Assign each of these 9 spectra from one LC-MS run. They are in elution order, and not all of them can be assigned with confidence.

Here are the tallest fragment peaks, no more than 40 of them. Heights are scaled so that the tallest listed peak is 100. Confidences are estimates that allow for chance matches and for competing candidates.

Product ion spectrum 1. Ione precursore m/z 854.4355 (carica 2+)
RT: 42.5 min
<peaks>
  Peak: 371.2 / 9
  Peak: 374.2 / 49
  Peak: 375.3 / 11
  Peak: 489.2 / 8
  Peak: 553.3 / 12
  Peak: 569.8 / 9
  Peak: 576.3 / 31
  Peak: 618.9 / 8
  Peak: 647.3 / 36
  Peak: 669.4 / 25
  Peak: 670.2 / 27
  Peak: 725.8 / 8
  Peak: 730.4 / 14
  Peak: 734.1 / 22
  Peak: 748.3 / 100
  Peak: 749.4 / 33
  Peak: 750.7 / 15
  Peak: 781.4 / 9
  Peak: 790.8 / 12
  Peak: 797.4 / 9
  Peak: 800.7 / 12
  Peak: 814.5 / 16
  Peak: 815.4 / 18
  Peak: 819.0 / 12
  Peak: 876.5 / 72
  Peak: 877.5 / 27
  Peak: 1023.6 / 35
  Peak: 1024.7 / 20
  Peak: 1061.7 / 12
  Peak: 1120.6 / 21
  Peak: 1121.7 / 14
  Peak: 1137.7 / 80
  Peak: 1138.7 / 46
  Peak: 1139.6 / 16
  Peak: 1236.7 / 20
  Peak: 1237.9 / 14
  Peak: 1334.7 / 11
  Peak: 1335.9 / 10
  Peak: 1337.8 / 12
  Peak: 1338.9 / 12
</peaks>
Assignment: AGLETVNFKTASDQAR (confidence 99%)
Calculated monoisotopic mass: 1706.8588 Da
Share of listed intensity explained: 89%
Taxon: Gallus gallus
Neutral mass: 1706.856 Da
Stretches of unproven order: Q14-R16
Ion assignments:
- 371.2: b4
- 374.2: y3
- 375.3: y3 iso1
- 489.2: y4
- 553.3: b6-H2O
- 576.3: y5
- 618.9: y11^2
- 647.3: y6
- 669.4: y12^2
- 730.4: y7-H2O
- 734.1: y13^2
- 748.3: y7
- 749.4: y7 iso1
- 790.8: y14^2
- 814.5: b8-H2O
- 815.4: b8-NH3
- 819.0: y15^2
- 876.5: y8
- 877.5: y8 iso1
- 1023.6: y9
- 1024.7: y9 iso1
- 1061.7: b10
- 1120.6: y10-NH3
- 1121.7: y10-NH3 iso1
- 1137.7: y10
- 1138.7: y10 iso1
- 1236.7: y11
- 1237.9: y11 iso1
- 1334.7: b13
- 1335.9: b13 iso1
- 1337.8: y12
- 1338.9: y12 iso1

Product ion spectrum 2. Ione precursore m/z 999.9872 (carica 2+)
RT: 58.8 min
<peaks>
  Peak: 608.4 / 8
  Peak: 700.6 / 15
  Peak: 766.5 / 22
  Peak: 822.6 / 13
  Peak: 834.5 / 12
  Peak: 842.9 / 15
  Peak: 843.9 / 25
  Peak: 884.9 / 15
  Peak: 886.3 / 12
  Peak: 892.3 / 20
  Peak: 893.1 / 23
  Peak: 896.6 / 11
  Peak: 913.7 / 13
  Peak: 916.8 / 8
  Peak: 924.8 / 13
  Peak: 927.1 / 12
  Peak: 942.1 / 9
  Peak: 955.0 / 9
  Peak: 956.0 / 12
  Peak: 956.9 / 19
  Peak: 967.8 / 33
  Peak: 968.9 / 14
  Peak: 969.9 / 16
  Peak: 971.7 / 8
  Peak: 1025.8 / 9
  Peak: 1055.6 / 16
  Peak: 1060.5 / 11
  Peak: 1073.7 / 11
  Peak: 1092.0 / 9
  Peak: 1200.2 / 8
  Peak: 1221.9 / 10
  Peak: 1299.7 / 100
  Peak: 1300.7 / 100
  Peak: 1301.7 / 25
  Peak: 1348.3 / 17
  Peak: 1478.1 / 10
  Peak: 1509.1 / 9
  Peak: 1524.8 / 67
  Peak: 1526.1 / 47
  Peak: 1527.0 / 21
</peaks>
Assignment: SKVC[Carbamidomethyl]PKPFAAFGTC[Carbamidomethyl]SWR (confidence 99%)
Calculated monoisotopic mass: 1997.9604 Da
Share of listed intensity explained: 43%
Neutral mass: 1997.960 Da
Stretches of unproven order: K2-C4, P5-K6, P7-F8, G12-T13, C14-R17
Ion assignments:
- 608.4: y4
- 700.6: b6
- 766.5: y6
- 913.7: y7
- 956.9: y16^2
- 1055.6: y9
- 1299.7: y11
- 1300.7: y11 iso1
- 1524.8: y13

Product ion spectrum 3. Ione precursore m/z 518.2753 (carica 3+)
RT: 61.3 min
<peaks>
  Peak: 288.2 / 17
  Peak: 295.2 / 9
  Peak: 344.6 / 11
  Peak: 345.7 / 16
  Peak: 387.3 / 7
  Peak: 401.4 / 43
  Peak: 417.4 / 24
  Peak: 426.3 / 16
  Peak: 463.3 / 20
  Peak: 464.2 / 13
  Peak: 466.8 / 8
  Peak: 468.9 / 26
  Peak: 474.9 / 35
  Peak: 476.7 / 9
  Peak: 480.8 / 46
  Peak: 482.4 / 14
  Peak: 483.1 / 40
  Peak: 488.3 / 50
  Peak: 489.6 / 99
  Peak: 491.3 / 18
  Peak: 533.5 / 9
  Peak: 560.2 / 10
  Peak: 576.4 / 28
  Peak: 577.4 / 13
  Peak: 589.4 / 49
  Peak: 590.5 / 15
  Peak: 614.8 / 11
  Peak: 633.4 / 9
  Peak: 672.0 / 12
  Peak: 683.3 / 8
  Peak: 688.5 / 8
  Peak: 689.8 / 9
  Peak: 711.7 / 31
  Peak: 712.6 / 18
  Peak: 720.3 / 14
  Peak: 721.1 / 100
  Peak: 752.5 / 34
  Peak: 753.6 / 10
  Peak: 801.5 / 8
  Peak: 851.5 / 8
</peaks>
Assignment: IPDHIPQYTAELR (confidence 99%)
Calculated monoisotopic mass: 1551.8045 Da
Share of listed intensity explained: 55%
Taxon: Gallus gallus
Neutral mass: 1551.804 Da
Stretches of unproven order: D3-H4, P6-Q7
Ion assignments:
- 288.2: y2
- 295.2: y5^2
- 401.4: b7^2
- 417.4: y3
- 463.3: b4
- 483.1: b8^2
- 488.3: y4
- 489.6: y8^2
- 533.5: b9^2
- 576.4: b5
- 577.4: b5 iso1
- 589.4: y5
- 590.5: y5 iso1
- 633.4: b11^2
- 672.0: y11^2
- 689.8: b12^2
- 720.3: y12^2
- 752.5: y6
- 753.6: y6 iso1
- 801.5: b7

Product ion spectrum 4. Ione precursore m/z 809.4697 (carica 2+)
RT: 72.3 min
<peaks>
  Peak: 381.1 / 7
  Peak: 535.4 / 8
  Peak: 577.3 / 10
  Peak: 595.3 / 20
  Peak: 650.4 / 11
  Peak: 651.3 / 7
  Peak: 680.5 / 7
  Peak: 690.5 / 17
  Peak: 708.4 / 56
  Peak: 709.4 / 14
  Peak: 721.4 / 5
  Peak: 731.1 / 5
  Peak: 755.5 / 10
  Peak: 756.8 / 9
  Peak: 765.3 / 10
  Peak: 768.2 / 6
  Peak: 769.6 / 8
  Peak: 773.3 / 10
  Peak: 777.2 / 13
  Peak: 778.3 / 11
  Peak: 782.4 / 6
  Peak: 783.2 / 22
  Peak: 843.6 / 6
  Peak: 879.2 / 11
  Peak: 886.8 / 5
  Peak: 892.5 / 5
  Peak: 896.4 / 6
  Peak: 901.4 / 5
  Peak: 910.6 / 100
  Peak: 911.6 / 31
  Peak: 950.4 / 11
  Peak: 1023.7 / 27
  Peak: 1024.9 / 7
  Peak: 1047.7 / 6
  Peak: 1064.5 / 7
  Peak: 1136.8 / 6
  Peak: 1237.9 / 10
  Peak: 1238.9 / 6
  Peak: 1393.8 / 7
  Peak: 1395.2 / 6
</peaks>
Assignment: SHGVTIIPPLQNTLK (confidence 90%)
Calculated monoisotopic mass: 1616.9250 Da
Share of listed intensity explained: 62%
Taxon: Gallus gallus
Neutral mass: 1616.925 Da
Stretches of unproven order: S1-H2, G3-V4, P8-K15
Ion assignments:
- 381.1: b4
- 577.3: b6-H2O
- 595.3: b6
- 680.5: a7
- 690.5: b7-H2O
- 708.4: b7
- 709.4: b7 iso1
- 892.5: y8-H2O
- 910.6: y8
- 911.6: y8 iso1
- 1023.7: y9
- 1024.9: y9 iso1
- 1136.8: y10
- 1237.9: y11
- 1238.9: y11 iso1
- 1393.8: y13

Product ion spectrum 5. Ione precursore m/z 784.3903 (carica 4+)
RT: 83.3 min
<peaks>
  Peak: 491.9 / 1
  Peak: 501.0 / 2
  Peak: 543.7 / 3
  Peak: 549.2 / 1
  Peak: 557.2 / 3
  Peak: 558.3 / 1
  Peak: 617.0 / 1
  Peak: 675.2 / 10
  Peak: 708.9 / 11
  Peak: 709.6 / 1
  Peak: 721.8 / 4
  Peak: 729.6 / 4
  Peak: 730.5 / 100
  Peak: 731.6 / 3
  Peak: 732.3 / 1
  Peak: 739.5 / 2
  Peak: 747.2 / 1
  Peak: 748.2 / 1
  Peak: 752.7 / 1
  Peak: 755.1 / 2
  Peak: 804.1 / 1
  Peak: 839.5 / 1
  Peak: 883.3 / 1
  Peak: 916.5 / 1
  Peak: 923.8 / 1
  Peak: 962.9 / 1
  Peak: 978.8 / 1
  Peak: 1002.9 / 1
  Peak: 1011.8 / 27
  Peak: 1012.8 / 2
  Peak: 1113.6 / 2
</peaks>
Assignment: TPGSRNLC[Carbamidomethyl]NIPC[Carbamidomethyl]SALLSSDITASVNC[Carbamidomethyl]AKK (confidence 90%)
Calculated monoisotopic mass: 3133.5318 Da
Share of listed intensity explained: 24%
Taxon: Gallus gallus
Neutral mass: 3133.532 Da
Stretches of unproven order: T1-I10, P11-S13, A14-K29
Ion assignments:
- 557.2: b10^2
- 675.2: y19^3
- 729.6: b13^2
- 1011.8: y19^2
- 1113.6: b10

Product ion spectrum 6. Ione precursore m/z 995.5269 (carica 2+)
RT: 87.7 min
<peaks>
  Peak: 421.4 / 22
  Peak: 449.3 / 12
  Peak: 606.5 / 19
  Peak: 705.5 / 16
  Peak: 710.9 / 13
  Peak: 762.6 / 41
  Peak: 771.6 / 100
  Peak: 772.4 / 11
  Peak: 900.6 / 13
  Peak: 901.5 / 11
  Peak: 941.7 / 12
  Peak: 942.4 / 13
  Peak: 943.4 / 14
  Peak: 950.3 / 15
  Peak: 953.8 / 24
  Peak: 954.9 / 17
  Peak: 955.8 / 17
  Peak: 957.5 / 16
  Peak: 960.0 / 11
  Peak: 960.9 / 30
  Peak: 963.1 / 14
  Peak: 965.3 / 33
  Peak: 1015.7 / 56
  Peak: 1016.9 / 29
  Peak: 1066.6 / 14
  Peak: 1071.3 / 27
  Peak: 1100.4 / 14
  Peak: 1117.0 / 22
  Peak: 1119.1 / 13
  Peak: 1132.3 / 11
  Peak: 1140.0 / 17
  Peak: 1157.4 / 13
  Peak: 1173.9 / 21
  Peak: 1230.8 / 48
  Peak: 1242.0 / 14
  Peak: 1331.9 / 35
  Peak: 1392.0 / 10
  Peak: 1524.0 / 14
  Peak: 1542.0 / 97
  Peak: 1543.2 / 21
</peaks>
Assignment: VSYVPITGGTPNVVTVDGSK (confidence 90%)
Calculated monoisotopic mass: 1989.0419 Da
Share of listed intensity explained: 56%
Neutral mass: 1989.039 Da
Stretches of unproven order: V1-V4, P5-I6, G9-T10, P11-V13, T15-K20
Ion assignments:
- 421.4: a4
- 606.5: y6
- 705.5: y7
- 762.6: y16-H2O^2
- 771.6: y16^2
- 900.6: y9-H2O
- 1015.7: y10
- 1016.9: y10 iso1
- 1173.9: y12
- 1230.8: y13
- 1331.9: y14
- 1524.0: y16-H2O
- 1542.0: y16
- 1543.2: y16 iso1

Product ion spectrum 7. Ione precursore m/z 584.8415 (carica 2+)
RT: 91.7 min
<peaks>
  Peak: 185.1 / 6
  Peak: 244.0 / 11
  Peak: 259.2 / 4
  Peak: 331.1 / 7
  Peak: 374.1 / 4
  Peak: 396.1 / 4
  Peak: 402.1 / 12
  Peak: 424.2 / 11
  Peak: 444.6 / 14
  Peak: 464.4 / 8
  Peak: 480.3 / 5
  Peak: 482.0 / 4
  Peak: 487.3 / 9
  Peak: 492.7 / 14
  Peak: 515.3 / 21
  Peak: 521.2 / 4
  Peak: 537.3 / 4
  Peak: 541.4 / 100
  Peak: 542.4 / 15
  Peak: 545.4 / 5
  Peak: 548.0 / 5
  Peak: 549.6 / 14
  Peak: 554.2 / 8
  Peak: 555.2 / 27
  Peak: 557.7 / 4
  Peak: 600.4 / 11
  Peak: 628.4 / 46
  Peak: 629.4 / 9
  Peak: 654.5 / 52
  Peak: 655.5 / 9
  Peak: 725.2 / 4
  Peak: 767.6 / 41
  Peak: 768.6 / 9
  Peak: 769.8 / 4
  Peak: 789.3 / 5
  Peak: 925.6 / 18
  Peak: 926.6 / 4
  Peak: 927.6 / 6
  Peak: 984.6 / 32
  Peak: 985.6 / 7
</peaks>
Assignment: ALGC[Carbamidomethyl]IIPSLPK (confidence 99%)
Calculated monoisotopic mass: 1167.6686 Da
Share of listed intensity explained: 75%
Taxon: Gallus gallus
Neutral mass: 1167.668 Da
Stretches of unproven order: P7-L9, P10-K11
Ion assignments:
- 185.1: b2
- 244.0: y2
- 374.1: a4
- 402.1: b4
- 464.4: y8^2
- 515.3: b5
- 541.4: y5
- 542.4: y5 iso1
- 549.6: y10^2
- 600.4: a6
- 628.4: b6
- 629.4: b6 iso1
- 654.5: y6
- 655.5: y6 iso1
- 767.6: y7
- 768.6: y7 iso1
- 925.6: b9
- 926.6: b9 iso1
- 927.6: y8
- 984.6: y9
- 985.6: y9 iso1

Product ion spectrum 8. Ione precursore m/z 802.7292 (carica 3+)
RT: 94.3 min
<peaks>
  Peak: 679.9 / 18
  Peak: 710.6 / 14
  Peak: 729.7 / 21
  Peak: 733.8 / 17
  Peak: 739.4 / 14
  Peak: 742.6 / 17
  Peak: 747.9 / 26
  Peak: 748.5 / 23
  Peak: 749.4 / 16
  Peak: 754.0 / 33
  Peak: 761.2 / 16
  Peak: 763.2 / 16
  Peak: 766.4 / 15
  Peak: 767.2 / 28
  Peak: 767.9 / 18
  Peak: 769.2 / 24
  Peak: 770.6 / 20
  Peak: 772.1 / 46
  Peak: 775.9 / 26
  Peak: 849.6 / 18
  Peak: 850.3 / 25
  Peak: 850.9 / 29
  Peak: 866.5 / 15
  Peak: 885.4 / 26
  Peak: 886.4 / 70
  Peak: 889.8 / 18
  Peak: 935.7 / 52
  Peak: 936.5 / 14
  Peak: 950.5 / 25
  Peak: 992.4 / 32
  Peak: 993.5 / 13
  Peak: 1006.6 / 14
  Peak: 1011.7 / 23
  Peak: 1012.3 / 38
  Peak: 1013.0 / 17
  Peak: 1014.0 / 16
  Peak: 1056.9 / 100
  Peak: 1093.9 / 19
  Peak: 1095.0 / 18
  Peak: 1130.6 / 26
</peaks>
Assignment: FM[Oxidation]EIVAEQALQHFKQNNTIE (confidence 90%)
Calculated monoisotopic mass: 2405.1685 Da
Share of listed intensity explained: 33%
Taxon: Gallus gallus
Neutral mass: 2405.166 Da
Stretches of unproven order: F1-M2, A6-E20
Ion assignments:
- 754.0: y19^3 or b19^3
- 772.1: b13-H2O^2
- 886.4: y15^2
- 935.7: y16^2
- 992.4: y17^2
- 1056.9: y18^2

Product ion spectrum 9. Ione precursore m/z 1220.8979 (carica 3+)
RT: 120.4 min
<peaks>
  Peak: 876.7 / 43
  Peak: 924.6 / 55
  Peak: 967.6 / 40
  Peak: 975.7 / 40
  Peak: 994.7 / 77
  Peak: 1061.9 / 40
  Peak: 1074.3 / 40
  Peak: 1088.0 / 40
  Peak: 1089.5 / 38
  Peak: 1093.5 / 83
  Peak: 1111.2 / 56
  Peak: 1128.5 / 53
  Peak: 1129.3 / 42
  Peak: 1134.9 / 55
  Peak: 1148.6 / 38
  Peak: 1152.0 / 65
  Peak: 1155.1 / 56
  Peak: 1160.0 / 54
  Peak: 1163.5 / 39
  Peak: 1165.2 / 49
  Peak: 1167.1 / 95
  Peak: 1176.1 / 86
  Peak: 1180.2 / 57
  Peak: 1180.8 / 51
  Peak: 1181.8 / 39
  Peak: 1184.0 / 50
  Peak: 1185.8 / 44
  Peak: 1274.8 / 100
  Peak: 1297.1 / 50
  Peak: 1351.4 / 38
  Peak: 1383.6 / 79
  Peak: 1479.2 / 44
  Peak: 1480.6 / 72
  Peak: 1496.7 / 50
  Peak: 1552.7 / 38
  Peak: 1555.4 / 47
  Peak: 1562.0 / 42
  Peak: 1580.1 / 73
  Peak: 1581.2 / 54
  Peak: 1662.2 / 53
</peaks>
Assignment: no confident match
Neutral mass: 3659.672 Da

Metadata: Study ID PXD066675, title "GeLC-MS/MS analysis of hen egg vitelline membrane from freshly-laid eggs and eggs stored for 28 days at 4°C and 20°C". The sample originates from Gallus gallus. The sample: strain: Lohmann Tradition laying hens; material: egg vitelline membrane; time: 28 days storage; treatment: storage at 20 °C. The protein sample was treated with trypsin for digestion. Recorded on LTQ Orbitrap Velos. Fragments were measured at unit resolution, so match them within 0.5 m/z.